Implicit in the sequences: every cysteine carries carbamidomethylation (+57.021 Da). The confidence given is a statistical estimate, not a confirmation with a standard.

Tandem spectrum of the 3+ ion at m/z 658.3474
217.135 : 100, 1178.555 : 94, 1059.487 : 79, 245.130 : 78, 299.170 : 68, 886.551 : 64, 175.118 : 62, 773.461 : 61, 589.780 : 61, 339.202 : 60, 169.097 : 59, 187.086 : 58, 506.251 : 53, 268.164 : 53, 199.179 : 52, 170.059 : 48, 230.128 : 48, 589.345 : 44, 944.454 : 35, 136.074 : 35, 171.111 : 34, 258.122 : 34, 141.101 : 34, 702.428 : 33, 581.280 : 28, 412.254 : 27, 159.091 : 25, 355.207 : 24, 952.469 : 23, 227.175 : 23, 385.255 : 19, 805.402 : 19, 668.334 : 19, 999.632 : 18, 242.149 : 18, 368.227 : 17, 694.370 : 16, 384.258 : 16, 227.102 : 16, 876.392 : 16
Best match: MLVPAVALPEFHFSSATR
Reliability: 90%
Mods: none; Calculated mass: 1972.0241 Da; Intensity explained: 34%; From protein: Putative Peptidase U62, TldE-like (NITMOv2_4830, A0A0K2GJR6); Residues: 430-447; Species: Nitrospira moscoviensis; Stretches of unproven order: M1-L2, V3-L8, P9-E10, F11-H12, F13-T17
Peak labels: 175.118 [y1]; 668.334 [y6]; 952.469 [y8]; 1178.555 [y10]; 589.780 [y10++]; 245.130 [b2]; 217.135 [a2]; 242.149 [internal AVA]; 268.164 [internal VPA]; 339.202 [internal PAVA]

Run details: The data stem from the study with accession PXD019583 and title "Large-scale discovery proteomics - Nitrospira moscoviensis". Sample origin: Nitrospira moscoviensis. Conditions of this sample: run type: fraction series; strain: M-1; genome: NZ_CP011801.1; material: cells; medium: NOB mineral salts medium with nitrite; setting: membrane bioreactor, steady state; extract: soluble protein fraction, high pH reversed-phase fractionated; fraction: high pH fraction 8. Enzyme: trypsin. The instrument used was Q Exactive.